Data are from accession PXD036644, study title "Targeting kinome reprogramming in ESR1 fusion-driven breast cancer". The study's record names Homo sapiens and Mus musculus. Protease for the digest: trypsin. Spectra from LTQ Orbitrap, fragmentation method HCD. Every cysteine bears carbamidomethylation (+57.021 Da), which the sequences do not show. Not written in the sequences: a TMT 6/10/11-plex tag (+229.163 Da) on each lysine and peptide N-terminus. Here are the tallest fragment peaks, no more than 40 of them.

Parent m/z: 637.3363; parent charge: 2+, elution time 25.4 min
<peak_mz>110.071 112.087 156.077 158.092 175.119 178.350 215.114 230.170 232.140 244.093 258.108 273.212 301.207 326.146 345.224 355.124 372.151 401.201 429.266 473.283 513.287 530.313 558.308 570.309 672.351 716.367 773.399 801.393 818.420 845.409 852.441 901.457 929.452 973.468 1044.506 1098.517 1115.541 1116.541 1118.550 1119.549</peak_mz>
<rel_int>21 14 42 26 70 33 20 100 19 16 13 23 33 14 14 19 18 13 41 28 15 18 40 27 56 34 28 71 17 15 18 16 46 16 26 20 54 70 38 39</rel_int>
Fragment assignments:
175.119 → y1
232.140 → y2
345.224 → y3
473.283 → y4
716.367 → y6
845.409 → y7
973.468 → y8
301.207 → b1
429.266 → b2
558.308 → b3
672.351 → b4
801.393 → b5
929.452 → b6
158.092 → y1-NH3
215.114 → y2-NH3
273.212 → a1
530.313 → a3
773.399 → a5
901.457 → a6
244.093 → int. EN
258.108 → int. QE
372.151 → int. QEN
112.087 → imm(R-NH3)
230.170 → whole tag
Best candidate: AQENEQIGR
Estimated confidence: 99%
Elemental formula: C49[13C]4H89N16[15N]O19
Calculated monoisotopic mass: 1272.6625 Da
Precursor mass error: -3.5 ppm
Taxon: Mus musculus
Observed mass: 1272.658 Da
Residues whose order the peaks leave open: none